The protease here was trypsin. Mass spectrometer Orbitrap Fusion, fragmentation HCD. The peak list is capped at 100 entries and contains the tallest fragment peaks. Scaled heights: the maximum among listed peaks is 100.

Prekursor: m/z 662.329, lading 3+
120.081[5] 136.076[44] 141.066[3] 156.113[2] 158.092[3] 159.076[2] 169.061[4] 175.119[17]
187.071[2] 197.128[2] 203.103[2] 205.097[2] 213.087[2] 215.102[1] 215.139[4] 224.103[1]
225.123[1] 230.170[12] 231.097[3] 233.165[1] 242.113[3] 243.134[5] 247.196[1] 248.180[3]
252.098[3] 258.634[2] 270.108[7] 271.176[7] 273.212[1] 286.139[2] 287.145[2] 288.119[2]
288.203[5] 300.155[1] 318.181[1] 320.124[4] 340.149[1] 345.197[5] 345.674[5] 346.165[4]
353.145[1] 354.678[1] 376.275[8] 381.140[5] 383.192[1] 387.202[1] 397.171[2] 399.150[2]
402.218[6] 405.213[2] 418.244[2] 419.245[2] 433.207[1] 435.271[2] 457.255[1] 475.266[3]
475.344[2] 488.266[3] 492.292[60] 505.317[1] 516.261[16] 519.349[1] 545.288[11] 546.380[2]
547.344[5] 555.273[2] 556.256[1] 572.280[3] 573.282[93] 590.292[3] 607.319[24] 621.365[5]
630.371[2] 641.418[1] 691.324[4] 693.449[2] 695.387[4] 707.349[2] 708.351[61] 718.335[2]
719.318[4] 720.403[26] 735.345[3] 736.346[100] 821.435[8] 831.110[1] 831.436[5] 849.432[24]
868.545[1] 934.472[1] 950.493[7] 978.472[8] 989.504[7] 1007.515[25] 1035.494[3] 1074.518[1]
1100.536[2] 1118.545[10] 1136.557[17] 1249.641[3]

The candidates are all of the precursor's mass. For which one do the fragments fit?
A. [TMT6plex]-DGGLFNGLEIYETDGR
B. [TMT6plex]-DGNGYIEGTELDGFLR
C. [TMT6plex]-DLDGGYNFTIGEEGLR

B ([TMT6plex]-DGNGYIEGTELDGFLR). How many b and y ions does each candidate match? 4 for A, 17 for B and 3 for C.

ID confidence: confident, 99%
Assignments:
736.346	b5
573.282	b4
708.351	a5
492.292	y4
136.076	Imm-Y
720.403	y6
1007.515	y9
849.432	b6
607.319	y5
175.119	y1
516.261	b3
230.170	tag ion
545.288	a4
821.435	a6
978.472	b7
271.176	y2-NH3
270.108	int EGT-H2O
950.493	y8
989.504	y9-H2O
402.218	b2
120.081	Imm-F
345.197	b1
288.203	y2
243.134	int IE
215.139	int IE-CO
169.061	int EG-H2O
320.124	int DGF
719.318	b5-NH3
488.266	a3
1035.494	b8
141.066	int GT-H2O
158.092	y1-NH3
231.097	int TE
590.292	y5-NH3
1249.641	y11
475.266	y4-NH3
159.076	int GT
435.271	y3
288.119	int EGT
203.103	int TE-CO
213.087	int TE-H2O
555.273	b4-H2O
286.139	int LDG
418.244	y3-NH3
718.335	b5-H2O
187.071	int EG
205.097	int GF
225.123	int IE-H2O
433.207	int LDGF
300.155	int IEG
556.256	b4-NH3
318.181	int GFL